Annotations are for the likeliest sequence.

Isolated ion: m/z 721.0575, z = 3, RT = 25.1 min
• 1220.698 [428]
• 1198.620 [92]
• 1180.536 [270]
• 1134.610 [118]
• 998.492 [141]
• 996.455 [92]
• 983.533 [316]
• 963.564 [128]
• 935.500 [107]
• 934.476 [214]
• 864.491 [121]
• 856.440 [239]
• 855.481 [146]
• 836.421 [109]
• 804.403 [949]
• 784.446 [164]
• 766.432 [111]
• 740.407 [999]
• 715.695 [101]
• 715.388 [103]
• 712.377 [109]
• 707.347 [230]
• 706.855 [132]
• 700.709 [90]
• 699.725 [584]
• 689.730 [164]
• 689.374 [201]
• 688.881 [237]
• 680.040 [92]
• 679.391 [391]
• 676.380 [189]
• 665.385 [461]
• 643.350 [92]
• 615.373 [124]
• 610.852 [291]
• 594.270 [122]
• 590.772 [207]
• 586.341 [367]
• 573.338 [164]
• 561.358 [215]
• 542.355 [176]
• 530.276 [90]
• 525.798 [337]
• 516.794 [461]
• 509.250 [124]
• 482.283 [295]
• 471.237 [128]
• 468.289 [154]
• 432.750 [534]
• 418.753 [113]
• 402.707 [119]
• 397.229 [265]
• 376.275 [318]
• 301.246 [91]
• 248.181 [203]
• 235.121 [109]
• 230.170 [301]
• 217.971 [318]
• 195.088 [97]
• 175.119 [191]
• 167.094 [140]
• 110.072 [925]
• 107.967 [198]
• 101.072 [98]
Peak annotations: y1 = 175.119, y6 = 594.270, y7 = 707.347, y8 = 804.403, y8++ = 402.707, y9++ = 471.237, y10 = 998.492, y12 = 1198.620, b3 = 542.355, b6++ = 397.229, b7 = 864.491, b7++ = 432.750, b8 = 963.564, b8++ = 482.283, b9++ = 525.798, b11 = 1220.698, b11++ = 610.852, b12++ = 679.391, b14++ = 784.446, y7-CH4SO = 643.350, y8-CH4SO = 740.407, y12-CH4SO = 1134.610, b9-H2O++ = 516.794, b10-H2O++ = 573.338, a1 = 301.246, precursor-CH4SO+++ = 699.725, precursor-NH3+++ = 715.388, int(HG-CO) = 167.094, int(HG) = 195.088, int(HP) = 235.121, immonium H = 110.072, whole tag = 230.170
Likeliest peptide: [TMT6plex]-VNVHGGAVSLGHPIGM[Oxidation]SGAR [almost certain]
Protein's organism: Rattus norvegicus

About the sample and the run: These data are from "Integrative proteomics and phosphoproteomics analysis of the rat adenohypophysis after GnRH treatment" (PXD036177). Source organism: Rattus norvegicus. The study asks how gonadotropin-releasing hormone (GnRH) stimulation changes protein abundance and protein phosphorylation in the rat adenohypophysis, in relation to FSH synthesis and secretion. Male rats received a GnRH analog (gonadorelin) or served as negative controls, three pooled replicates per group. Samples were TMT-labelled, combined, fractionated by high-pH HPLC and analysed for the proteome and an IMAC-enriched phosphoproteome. Experimental condition: material: adenohypophysis; multiplexed conditions: negative control and GnRH (gonadorelin) treated. Enzyme: trypsin. Mass spectrometer: Q Exactive HF. Fragmentation method: HCD.